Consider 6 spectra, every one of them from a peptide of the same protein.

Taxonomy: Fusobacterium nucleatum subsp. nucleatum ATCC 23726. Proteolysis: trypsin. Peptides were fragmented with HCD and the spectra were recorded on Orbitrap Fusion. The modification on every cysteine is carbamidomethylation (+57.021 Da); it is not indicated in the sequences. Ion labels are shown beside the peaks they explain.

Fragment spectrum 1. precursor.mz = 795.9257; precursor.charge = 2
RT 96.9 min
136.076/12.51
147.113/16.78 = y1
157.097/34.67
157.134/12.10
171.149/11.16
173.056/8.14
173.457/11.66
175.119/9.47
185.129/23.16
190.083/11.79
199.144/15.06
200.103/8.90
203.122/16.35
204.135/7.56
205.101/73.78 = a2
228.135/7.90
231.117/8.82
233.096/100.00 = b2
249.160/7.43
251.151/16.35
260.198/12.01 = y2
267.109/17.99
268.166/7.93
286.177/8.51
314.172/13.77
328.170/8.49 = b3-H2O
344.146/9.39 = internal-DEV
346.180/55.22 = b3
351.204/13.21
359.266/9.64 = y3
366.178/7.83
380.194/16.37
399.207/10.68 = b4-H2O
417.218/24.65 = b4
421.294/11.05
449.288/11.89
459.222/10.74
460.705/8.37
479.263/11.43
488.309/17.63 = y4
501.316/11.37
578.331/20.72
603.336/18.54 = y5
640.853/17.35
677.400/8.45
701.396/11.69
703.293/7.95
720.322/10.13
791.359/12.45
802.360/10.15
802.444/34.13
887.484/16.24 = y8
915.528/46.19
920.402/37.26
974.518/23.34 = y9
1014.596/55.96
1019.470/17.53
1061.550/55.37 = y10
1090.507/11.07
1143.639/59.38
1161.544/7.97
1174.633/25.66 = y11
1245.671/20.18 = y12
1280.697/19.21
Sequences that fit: {"TMLALSSGNIDEVIK": "very high"}
Further peaks fit a co-eluting peptide: VVLHEVLTAELAAAR (2+, m/z 796.46): y1 175.12, b2 199.14, b4 449.29, y5 501.32, b5 578.33, b6 677.40, y7 701.40, y8 802.44, y9 915.53, y10 1014.60, y11 1143.64, y12 1280.70

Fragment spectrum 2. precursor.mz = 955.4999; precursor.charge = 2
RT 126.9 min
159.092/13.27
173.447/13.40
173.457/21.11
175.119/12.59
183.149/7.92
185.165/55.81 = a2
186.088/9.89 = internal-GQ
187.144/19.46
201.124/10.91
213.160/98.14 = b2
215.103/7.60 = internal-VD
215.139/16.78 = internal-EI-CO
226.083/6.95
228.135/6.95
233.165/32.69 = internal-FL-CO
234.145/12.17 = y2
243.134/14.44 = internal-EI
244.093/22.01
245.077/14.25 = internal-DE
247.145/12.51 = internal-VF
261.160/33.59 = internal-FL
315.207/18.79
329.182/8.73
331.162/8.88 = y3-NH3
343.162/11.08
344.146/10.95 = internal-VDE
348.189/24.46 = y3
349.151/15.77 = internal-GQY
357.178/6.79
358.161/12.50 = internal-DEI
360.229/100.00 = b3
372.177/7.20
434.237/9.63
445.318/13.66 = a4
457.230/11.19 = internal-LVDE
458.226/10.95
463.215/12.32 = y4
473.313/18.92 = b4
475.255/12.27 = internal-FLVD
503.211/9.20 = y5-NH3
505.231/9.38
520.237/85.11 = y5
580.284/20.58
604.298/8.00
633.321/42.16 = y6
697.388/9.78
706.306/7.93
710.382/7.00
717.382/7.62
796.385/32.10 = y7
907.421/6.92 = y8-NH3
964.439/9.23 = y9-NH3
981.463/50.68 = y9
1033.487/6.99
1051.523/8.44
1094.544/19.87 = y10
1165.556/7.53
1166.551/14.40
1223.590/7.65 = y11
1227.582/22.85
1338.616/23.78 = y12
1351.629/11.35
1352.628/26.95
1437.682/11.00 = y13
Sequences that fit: {"IVFLVDEIGQYIGDNSK": "very high"}

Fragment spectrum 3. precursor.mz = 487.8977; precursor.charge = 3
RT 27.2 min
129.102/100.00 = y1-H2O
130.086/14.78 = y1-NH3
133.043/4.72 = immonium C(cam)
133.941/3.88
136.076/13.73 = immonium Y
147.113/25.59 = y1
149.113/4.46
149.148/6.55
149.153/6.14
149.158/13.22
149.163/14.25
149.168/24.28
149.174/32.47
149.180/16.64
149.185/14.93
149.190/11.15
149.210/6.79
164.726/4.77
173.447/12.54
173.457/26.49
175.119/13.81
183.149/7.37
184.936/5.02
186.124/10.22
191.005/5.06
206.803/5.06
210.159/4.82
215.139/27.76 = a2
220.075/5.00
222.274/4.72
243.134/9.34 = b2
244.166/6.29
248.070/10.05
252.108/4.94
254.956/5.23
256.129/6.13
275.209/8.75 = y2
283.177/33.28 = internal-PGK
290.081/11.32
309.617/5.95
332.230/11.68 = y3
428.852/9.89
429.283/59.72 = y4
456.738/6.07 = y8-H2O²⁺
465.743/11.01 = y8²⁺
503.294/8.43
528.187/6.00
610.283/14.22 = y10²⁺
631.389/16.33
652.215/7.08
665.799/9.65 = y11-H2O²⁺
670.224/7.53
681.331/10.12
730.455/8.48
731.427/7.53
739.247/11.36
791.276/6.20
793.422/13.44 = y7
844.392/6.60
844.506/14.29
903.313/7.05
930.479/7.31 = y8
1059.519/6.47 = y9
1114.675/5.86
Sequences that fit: {"IECEHNSYPGKK": "very high"}

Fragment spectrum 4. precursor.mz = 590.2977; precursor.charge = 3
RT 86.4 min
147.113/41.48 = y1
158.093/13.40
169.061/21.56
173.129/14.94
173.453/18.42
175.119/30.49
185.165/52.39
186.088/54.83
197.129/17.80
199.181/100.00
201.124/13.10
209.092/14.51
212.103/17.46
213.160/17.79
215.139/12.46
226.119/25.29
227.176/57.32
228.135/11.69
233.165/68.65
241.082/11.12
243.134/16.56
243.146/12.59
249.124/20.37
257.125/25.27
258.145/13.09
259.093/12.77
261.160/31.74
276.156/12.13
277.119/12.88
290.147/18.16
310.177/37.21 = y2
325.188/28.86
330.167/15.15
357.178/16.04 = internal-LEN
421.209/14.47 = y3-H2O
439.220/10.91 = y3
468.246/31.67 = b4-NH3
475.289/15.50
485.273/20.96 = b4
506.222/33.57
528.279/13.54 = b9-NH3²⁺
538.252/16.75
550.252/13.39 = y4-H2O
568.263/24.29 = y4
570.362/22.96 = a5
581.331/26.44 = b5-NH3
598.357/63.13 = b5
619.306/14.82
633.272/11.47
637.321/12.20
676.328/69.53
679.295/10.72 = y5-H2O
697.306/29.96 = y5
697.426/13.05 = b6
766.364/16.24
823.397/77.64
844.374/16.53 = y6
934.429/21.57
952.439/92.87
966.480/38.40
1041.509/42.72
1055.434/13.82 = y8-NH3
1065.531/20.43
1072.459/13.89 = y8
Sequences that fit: {"KLENIVNNFEEEYK": "very high"}
Further peaks fit a co-eluting peptide: IVSIEVFDEK (2+, m/z 589.82): b2 213.16, y2 276.16, y4 538.25, y5 637.32, y6 766.36, y8 966.48

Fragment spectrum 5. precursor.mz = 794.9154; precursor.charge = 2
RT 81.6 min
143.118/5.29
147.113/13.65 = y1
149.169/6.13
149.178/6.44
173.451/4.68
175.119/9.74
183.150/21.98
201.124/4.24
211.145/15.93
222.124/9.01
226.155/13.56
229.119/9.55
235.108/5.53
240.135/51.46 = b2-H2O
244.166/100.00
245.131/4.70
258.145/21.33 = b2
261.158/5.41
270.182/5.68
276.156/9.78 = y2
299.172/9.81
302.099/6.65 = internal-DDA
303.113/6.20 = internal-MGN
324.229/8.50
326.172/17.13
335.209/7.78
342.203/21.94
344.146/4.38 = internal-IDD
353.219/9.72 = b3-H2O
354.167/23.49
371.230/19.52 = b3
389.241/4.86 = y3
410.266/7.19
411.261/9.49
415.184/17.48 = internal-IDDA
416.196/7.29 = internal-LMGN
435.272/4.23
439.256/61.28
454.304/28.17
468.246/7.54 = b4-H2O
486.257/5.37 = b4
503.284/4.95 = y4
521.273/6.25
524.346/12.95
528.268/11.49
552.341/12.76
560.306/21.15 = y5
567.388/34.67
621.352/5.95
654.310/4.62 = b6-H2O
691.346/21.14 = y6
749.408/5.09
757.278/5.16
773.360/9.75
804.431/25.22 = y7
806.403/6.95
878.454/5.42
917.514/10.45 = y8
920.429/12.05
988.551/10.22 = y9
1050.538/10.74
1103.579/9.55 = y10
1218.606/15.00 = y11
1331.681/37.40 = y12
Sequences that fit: {"EKIDDAILMGNIEK": "very high"}

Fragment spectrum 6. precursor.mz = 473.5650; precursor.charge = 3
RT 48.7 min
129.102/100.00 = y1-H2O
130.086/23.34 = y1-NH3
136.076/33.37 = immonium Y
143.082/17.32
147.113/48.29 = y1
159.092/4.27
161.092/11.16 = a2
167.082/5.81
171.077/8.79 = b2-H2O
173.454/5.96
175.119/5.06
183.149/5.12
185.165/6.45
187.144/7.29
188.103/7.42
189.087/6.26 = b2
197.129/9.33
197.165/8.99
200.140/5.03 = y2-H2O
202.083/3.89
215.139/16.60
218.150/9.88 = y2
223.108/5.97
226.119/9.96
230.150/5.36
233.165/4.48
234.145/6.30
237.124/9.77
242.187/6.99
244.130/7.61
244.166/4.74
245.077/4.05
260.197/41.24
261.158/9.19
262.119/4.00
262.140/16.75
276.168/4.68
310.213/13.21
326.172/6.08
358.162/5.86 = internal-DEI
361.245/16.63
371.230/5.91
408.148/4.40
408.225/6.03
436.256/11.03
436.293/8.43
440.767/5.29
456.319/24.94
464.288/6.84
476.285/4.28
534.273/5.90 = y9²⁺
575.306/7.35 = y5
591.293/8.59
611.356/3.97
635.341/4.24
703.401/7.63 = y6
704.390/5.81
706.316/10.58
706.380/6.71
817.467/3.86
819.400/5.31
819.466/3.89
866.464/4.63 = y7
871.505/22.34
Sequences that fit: {"STYSNYKDEIAK": "very high"}

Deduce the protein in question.
ATP--cob(I)alamin adenosyltransferase (HMPREF0397_1337, D5RDQ2).

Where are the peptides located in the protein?
EKIDDAILMGNIEK (106-119), IVFLVDEIGQYIGDNSK (259-275), TMLALSSGNIDEVIK (328-342), IECEHNSYPGKK (922-933), KLENIVNNFEEEYK (1109-1122), STYSNYKDEIAK (1155-1166).

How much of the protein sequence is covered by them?
7%, that is 84 of 1250 residues.